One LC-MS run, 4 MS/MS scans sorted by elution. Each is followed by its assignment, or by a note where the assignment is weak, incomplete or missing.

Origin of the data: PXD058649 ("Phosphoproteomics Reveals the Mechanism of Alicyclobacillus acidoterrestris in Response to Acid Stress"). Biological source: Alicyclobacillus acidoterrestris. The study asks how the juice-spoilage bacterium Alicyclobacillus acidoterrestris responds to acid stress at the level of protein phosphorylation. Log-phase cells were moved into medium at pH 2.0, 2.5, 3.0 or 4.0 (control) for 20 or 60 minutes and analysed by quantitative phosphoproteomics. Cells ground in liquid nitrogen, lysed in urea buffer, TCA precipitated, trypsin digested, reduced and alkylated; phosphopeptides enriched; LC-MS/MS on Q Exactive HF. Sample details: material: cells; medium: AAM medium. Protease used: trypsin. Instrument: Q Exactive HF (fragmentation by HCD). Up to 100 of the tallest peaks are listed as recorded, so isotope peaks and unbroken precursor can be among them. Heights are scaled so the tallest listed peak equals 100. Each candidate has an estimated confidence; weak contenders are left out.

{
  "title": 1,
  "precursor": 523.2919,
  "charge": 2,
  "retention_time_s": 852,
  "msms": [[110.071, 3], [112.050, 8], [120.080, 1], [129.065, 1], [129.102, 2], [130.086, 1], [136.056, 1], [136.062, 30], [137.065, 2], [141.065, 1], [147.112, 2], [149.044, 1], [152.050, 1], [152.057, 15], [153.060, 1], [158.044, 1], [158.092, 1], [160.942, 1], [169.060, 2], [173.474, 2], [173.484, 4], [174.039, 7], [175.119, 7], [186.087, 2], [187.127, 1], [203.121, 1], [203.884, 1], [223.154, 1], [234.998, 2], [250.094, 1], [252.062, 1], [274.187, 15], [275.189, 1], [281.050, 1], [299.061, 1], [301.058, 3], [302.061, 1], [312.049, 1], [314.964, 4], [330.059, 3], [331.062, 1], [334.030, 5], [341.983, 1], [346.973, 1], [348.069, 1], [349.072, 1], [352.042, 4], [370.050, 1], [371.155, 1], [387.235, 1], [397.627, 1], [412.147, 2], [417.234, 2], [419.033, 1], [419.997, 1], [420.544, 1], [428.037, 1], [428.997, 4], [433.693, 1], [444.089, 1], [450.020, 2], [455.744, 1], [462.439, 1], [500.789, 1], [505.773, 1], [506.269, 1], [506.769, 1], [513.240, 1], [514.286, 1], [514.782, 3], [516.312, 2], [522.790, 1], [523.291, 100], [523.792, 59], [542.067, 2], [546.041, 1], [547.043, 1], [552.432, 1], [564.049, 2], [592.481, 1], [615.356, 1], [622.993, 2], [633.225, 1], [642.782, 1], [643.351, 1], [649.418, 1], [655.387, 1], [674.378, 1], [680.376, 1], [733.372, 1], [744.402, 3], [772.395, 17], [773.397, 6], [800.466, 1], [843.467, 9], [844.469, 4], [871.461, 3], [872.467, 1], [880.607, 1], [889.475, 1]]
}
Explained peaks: 175.119 [y1 +R]; 274.187 [y2 +V]; 516.312 [y4 +IE]; 387.235 [y6²⁺ +TR]; 186.087 [b2 +GQ]; 643.351 [b6]; 772.395 [b7 +E]; 871.461 [b8 +V]; 655.387 [y5-NH3]; 843.467 [y7-NH3]; 169.060 [b2-NH3]; 513.240 [b5-NH3]; 158.092 [a2]; 615.356 [a6]; 744.402 [a7]; 514.286 [p-H2O²⁺]; 514.782 [p-NH3²⁺]; 523.291 [p²⁺]; 275.189 [y2 isotope]; 523.792 [p²⁺ isotope]; 773.397 [b7 isotope]; 844.469 [y7-NH3 isotope]; 872.467 [b8 isotope]
Top candidate: GQSTRIEVR [0.80]

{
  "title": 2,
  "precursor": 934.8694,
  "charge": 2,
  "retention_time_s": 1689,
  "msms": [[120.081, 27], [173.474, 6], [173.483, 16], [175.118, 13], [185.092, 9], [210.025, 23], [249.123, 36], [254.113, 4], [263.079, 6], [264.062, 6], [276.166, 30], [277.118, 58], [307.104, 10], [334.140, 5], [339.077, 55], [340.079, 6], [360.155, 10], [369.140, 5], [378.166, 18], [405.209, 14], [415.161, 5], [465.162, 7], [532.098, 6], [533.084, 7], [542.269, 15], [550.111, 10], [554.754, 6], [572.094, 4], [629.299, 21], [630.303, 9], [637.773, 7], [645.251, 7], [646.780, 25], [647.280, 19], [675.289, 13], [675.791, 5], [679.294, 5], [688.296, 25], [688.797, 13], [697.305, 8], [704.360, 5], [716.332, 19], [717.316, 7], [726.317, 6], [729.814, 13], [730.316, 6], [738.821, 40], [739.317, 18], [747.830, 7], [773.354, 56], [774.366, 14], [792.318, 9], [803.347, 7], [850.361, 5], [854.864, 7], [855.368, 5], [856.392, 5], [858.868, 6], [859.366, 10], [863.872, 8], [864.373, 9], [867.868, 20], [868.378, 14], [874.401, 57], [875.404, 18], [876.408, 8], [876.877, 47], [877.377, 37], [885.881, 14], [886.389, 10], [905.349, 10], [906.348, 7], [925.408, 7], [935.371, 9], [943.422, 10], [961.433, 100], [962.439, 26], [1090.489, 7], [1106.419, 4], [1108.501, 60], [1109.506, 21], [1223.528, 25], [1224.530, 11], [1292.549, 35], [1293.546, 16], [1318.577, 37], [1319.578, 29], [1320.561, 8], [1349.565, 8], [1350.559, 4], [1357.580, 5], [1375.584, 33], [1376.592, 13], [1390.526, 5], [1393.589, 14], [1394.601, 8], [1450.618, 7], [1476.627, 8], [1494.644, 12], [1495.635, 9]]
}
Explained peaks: 175.118 [y1 +R]; 276.166 [y2 +T]; 405.209 [y3 +E]; 542.269 [y4 +H]; 629.299 [y5 +S]; 716.332 [y6 +S]; 773.354 [y7 +G]; 874.401 [y8 +T]; 961.433 [y9 +S]; 1108.501 [y10 +F]; 554.754 [y10²⁺]; 1223.528 [y11 +D]; 1390.526 [y12 +S(+79.97)]; 277.118 [b2 +FE]; 378.166 [b3 +T]; 856.392 [y8-H2O]; 943.422 [y9-H2O]; 1090.489 [y10-H2O]; 1292.549 [y12-H3PO4]; 646.780 [y12-H3PO4²⁺]; 1393.589 [y13-H3PO4]; 697.305 [y13-H3PO4²⁺]; 1494.644 [y14-H3PO4]; 747.830 [y14-H3PO4²⁺]; 360.155 [b3-H2O]; 249.123 [a2]; 885.881 [p-H3PO4²⁺]; 120.081 [imm. F]; 630.303 [y5 isotope]; 647.280 [y12-H3PO4²⁺ isotope]; 875.404 [y8 isotope]; 876.408 [y8 2nd isotope]; 886.389 [p-H3PO4²⁺ isotope]; 962.439 [y9 isotope]; 1109.506 [y10 isotope]; 1224.530 [y11 isotope]; 1293.546 [y12-H3PO4 isotope]; 1394.601 [y13-H3PO4 isotope]; 1495.635 [y14-H3PO4 isotope]
Top candidate: FETTS(+79.97)DFSTGSSHETR [0.99]
Monoisotopic mass: 1867.7262 Da
Explained intensity: 54%

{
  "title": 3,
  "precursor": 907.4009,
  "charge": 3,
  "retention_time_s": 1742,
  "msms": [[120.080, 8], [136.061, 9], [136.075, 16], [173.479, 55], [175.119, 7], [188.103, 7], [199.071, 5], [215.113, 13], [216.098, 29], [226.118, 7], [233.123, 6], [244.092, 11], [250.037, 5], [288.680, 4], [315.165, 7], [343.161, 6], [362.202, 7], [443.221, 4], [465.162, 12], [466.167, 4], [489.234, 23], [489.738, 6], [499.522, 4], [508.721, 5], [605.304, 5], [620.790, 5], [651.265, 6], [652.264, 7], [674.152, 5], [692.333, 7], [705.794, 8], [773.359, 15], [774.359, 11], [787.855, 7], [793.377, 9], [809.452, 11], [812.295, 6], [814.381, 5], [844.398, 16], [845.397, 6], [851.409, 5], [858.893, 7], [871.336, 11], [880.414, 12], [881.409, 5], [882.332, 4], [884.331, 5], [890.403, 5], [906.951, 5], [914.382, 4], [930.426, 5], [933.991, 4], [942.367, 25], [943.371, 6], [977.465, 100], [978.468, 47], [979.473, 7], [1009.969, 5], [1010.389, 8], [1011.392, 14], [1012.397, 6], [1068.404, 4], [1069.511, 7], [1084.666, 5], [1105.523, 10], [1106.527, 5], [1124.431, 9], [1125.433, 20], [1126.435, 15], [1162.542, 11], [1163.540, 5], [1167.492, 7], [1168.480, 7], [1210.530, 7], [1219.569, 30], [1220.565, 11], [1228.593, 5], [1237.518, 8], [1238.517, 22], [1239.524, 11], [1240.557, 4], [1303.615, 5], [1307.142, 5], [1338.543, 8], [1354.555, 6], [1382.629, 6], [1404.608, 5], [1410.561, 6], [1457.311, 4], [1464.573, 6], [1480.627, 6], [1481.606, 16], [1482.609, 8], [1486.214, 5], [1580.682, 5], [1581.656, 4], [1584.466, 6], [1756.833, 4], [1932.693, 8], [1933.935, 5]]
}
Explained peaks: 175.119 [y1 +R]; 605.304 [y5]; 692.333 [y6 +S]; 793.377 [y7 +T]; 880.414 [y8 +S]; 977.465 [y9 +P]; 489.234 [y9²⁺]; 1105.523 [y11 +GA]; 1162.542 [y12 +G]; 1219.569 [y13 +G]; 1382.629 [y14 +Y]; 871.336 [b7]; 942.367 [b8 +A]; 1167.492 [b10 +PQ]; 1338.543 [b13 +GGG]; 773.359 [b7-H3PO4]; 844.398 [b8-H3PO4]; 1069.511 [b10-H3PO4]; 1240.557 [b13-H3PO4]; 620.790 [b13-H3PO4²⁺]; 787.855 [b17-H3PO4²⁺]; 914.382 [a8]; 226.118 [internal GAP]; 120.080 [imm. F]; 136.075 [imm. Y]; 489.738 [y9²⁺ isotope]; 774.359 [b7-H3PO4 isotope]; 845.397 [b8-H3PO4 isotope]; 943.371 [b8 isotope]; 978.468 [y9 isotope]; 979.473 [y9 2nd isotope]; 1106.527 [y11 isotope]; 1163.540 [y12 isotope]; 1220.565 [y13 isotope]
Top candidate: FLDRGS(+79.97)DAPQGGGYGGGAPSTSTNTNR [0.90]
Monoisotopic mass: 2719.1624 Da
Explained intensity: 46%

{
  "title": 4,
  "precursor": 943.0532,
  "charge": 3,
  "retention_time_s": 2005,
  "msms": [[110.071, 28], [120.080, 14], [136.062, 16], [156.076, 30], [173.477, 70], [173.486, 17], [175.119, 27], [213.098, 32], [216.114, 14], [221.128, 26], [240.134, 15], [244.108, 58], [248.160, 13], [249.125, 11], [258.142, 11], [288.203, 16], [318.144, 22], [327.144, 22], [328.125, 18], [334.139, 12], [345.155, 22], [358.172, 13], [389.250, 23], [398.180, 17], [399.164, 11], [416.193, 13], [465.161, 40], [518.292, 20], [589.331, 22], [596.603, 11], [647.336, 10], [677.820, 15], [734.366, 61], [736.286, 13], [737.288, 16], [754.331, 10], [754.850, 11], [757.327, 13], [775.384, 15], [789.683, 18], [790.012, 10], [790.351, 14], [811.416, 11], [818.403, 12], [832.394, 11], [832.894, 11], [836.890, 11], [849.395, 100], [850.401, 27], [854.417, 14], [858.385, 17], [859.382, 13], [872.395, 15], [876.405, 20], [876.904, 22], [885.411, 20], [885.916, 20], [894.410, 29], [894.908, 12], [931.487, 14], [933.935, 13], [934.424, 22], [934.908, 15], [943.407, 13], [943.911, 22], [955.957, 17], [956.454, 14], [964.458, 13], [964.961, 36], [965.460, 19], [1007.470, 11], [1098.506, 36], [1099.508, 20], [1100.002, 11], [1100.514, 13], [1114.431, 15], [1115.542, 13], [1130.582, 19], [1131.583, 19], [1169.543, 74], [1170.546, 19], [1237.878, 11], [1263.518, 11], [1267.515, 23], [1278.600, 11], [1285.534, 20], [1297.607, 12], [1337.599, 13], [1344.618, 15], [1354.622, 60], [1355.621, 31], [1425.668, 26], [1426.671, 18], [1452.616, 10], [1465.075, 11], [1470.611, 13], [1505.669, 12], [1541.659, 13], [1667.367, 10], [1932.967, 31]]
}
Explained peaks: no ion series assigned
Top candidate: unassigned